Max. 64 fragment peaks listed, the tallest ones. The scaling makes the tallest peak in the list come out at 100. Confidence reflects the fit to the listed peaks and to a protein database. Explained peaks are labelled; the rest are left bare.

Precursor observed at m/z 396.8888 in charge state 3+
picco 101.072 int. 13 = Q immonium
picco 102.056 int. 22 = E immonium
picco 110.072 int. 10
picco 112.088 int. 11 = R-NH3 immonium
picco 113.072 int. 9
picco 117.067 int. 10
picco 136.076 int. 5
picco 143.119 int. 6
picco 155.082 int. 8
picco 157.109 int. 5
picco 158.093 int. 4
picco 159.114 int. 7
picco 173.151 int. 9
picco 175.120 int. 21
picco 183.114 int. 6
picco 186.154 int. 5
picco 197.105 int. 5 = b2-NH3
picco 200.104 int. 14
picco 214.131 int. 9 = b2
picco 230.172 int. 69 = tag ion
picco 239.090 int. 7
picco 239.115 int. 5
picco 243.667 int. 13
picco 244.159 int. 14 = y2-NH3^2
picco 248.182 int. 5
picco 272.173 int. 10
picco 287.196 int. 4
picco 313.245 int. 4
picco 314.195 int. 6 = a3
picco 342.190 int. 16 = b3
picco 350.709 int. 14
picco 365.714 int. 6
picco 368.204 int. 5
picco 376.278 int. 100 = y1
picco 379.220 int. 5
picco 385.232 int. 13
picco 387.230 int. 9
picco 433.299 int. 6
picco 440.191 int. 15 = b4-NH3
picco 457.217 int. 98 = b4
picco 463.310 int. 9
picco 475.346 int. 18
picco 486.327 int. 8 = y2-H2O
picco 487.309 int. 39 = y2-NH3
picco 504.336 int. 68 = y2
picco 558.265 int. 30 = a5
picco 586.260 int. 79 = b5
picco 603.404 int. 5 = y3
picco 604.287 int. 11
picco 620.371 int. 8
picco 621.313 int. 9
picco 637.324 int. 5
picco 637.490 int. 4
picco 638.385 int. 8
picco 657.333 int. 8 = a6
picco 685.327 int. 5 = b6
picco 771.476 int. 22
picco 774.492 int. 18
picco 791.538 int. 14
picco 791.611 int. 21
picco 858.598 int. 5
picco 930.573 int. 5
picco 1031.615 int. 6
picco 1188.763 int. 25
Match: RGQDEVQK(tmt)
Confidence: confident, 99%
Alternative assignments: none found
Calculated mass: 1187.6461 Da | Error: -1.3 ppm | Share of listed intensity explained: 60% | Bonds covered: 6 of 7 | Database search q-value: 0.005 | Taxon: Cupriavidus necator | Order not shown by the fragments: R1-G2

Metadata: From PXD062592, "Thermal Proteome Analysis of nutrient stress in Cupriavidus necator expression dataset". Taxon: Cupriavidus necator H16. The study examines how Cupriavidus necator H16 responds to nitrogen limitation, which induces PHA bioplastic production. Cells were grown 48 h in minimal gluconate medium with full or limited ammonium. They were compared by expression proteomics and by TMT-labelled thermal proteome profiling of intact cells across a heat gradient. Recorded for this sample: strain: H16; material: cells. Proteolytic enzyme: trypsin. Source instrument: Q Exactive. Charge deconvolution was applied to those fragments whose charge was readable.